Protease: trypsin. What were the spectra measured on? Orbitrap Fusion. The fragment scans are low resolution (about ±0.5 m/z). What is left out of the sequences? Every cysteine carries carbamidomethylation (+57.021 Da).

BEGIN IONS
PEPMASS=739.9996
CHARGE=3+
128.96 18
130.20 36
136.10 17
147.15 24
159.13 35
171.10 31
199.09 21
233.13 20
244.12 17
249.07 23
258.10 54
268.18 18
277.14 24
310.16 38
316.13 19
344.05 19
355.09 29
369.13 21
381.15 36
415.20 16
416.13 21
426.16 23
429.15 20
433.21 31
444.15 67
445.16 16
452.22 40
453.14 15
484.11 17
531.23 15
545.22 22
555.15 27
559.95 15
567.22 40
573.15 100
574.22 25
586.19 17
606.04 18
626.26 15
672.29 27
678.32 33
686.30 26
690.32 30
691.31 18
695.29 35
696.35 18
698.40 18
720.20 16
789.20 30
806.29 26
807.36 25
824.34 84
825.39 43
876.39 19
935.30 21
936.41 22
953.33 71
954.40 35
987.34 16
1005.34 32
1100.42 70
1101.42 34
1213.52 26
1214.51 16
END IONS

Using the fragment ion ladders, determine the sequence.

Precursor record: m/z 739.9996 | charge 3+ | neutral mass 2216.977 Da.

The y series is read from the C-terminus and starts from water plus a proton (19.018):
y1 147.15: +128.13 = K/Q
y2 310.16: +163.01 = Y
y3 381.15: +70.99 = A
y4 452.22: +71.07 = A
y5 567.22: +115.00 = D
y6 695.29: +128.07 = K/Q
y7 824.34: +129.05 = E
y8 953.33: +128.99 = E
y9 1100.42: +147.09 = F
y10 1213.52: +113.10 = L/I
What remains between the final y ion and the whole peptide (MH+)? 1004.46 = residues left unassigned

From a start of one proton (1.007), the b ions read from the N-terminal end:
b2 199.09: +198.08 = a gap consistent with P + T, or V + V
b4 433.21: +234.12 = a gap consistent with A + Y, or F + S, or H + P, or M(+15.99) + S
b6 690.32: +257.11 = a gap consistent with A + W, or C(+57.02) + P, or E + K/Q, or R + T
b7 876.39: +186.07 = W
b8 1005.34: +128.95 = E

Partial sequence: [gap 198.08][gap 234.12][gap 257.11]WELFEE(K/Q)DAAY(K/Q). Leu and Ile weigh the same, so both are written L.

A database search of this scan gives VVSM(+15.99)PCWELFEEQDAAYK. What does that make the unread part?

VV weighs 198.137, for the gap of 198.08.
SM(+15.99) weighs 234.067, for the gap of 234.12.
PC(+57.02) weighs 257.083, for the gap of 257.11.
Whole peptide: calculated 2216.976 Da, measured 2216.977.

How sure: 0.99
Fragment assignments: [(128.96, "y1-H2O"), (136.10, "imm Y"), (147.15, "y1"), (159.13, "imm W"), (171.10, "a2"), (199.09, "b2"), (258.10, "a3"), (268.18, "b3-H2O"), (310.16, "y2"), (381.15, "y3"), (415.20, "b4-H2O"), (433.21, "b4"), (452.22, "y4"), (453.14, "y4 13C"), (559.95, "b9 2+"), (567.22, "y5"), (672.29, "y11 2+ or b6-H2O"), (678.32, "y6-NH3"), (690.32, "b6"), (691.31, "b6 13C"), (695.29, "y6"), (696.35, "y6 13C"), (806.29, "y7-H2O"), (824.34, "y7"), (825.39, "y7 13C"), (876.39, "b7"), (935.30, "y8-H2O"), (953.33, "y8"), (954.40, "y8 13C"), (987.34, "b8-H2O"), (1005.34, "b8"), (1100.42, "y9"), (1101.42, "y9 13C"), (1213.52, "y10"), (1214.51, "y10 13C")]